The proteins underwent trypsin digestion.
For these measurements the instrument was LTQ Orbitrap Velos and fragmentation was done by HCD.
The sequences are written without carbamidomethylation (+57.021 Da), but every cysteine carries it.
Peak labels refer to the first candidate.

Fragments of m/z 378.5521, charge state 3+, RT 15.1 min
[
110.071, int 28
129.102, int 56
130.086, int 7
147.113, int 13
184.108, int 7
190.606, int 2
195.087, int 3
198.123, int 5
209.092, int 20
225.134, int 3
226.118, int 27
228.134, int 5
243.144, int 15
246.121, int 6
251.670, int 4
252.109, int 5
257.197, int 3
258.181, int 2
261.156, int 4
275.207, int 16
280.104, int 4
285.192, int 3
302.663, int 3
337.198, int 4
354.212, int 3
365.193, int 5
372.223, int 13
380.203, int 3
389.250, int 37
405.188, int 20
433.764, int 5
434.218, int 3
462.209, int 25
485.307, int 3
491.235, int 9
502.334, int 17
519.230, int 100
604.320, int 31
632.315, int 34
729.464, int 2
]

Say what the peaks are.
147.113 [y1 +K] | 261.156 [y2 +N] | 389.250 [y3 +K] | 502.334 [y4 +L] | 251.670 [y4++] | 729.464 [y6 +NI] | 519.230 [b5] | 632.315 [b6 +I] | 129.102 [y1-H2O] | 130.086 [y1-NH3] | 243.144 [y2-H2O] | 372.223 [y3-NH3] | 485.307 [y4-NH3] | 228.134 [internal-NI]

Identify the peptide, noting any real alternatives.
M[+15.9949]GISNILKNK
P(correct): 0.90
Lower-ranked matches: n/a

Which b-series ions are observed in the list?
b5 and b6.

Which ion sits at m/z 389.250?
The peak at m/z 389.250 is the ion y3, which here means the last 3 residues (KNK), charge 1+.